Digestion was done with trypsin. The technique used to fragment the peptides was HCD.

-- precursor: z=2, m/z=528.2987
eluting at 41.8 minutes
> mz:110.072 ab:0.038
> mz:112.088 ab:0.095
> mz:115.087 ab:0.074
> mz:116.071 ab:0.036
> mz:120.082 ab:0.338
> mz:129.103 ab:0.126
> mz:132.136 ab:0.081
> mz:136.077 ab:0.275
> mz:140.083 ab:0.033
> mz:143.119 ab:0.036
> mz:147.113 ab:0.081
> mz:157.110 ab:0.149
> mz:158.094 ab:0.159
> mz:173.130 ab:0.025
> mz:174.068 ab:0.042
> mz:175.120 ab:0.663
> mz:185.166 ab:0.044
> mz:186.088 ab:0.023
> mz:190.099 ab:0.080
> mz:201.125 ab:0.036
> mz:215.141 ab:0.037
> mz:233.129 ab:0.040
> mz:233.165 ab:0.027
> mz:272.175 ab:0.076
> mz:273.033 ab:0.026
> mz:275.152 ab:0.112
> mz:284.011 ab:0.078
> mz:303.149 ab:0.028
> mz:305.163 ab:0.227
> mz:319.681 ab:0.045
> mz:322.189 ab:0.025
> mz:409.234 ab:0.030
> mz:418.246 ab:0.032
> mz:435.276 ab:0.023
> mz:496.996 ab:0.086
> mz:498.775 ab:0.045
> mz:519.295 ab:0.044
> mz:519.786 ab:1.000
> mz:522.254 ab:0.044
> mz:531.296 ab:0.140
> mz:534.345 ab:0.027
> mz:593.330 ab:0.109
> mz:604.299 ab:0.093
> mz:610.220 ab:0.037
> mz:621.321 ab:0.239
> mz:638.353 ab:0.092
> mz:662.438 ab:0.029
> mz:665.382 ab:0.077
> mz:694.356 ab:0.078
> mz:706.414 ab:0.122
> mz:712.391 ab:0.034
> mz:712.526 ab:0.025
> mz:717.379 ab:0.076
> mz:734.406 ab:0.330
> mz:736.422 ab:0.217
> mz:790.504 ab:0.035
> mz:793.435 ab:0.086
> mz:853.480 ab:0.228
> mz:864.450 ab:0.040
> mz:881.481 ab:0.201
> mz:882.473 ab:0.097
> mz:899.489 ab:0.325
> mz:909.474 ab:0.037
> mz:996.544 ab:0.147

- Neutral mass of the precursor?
  1054.583 Da, obtained as 2 × (m/z − 1.00728).

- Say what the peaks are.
    112.088 Imm-R-NH3
  120.082 Imm-F
  136.077 Imm-Y
  157.110 y_1-H2O
  158.094 y_1-NH3
  175.120 y_1
  303.149 b_2-NH3
  305.163 y_2-NH3
  322.189 y_2
  418.246 y_3-NH3
  435.276 y_3
  519.295 p-H2O++
  519.786 p-NH3++
  522.254 b_4
  534.345 y_4
  593.330 a_5
  604.299 b_5-NH3
  621.321 b_5
  665.382 y_5
  706.414 a_6
  717.379 b_6-NH3
  734.406 b_6
  736.422 y_6
  853.480 a_7
  864.450 b_7-NH3
  881.481 b_7
  882.473 y_7-NH3
  899.489 y_7

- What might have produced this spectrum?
  RYAMVLFR, 99%

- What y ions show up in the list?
  y1, y2, y3, y4, y5, y6 and y7.

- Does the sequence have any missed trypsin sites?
  Cleavage did not occur after R1; the total is 1.